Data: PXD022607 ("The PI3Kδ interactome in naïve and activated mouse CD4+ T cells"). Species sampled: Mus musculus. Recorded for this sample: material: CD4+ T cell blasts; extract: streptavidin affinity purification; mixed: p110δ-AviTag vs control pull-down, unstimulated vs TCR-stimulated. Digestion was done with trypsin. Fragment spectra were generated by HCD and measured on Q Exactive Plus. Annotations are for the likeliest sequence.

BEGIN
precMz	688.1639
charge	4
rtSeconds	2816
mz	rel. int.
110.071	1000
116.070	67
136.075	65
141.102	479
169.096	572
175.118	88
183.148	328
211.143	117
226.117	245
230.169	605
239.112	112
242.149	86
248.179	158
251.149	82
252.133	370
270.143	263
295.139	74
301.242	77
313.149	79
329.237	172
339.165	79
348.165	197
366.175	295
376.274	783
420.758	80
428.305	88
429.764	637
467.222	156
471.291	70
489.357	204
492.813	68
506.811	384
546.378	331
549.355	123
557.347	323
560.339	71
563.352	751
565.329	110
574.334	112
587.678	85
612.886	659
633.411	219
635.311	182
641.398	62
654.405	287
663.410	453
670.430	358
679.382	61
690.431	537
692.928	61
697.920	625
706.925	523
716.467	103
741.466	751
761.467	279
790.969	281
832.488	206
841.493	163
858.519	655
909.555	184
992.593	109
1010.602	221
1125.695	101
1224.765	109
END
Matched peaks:
376.274	y1+
489.357	y2+
546.378	y3+
633.411	y4+
690.431	y5+
761.467	y6+
858.519	y7+
429.764	y7++
716.467	b2+
471.291	b4++
506.811	b5++
1125.695	b6+
563.352	b6++
1224.765	b7+
612.886	b7++
663.410	b8++
706.925	b9++
790.969	b11++
841.493	b12++
420.758	y7-H2O++
654.405	b8-H2O++
697.920	b9-H2O++
832.488	b12-H2O++
141.102	int PA-CO
169.096	int PA
183.148	int PL-CO
211.143	int PL
226.117	int PQ
252.133	int PAT-H2O
270.143	int PAT
313.149	int PAGS
230.169	whole tag
Potential peptides:
1. [TMT6plex]-EK[TMT6plex]PQALVTSPATPLPAGSGIK[TMT6plex] - 99%
PTMs: a TMT 6/10/11-plex tag on the N-terminus, a TMT 6/10/11-plex tag on K2 and a TMT 6/10/11-plex tag on K21; Molecular formula: C116[13C]12H216N27[15N]3O35; Monoisotopic mass: 2748.6358 Da; Intensity explained: 67%; Bond coverage: 16 of 20; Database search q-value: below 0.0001; From protein: Craniofacial development protein 1 (Cfdp1, O88271); Species: Mus musculus; Precursor neutral mass: 2748.626 Da; Residues the ladder does not order: E1-K2, P3-Q4, P10-A11, P13-L14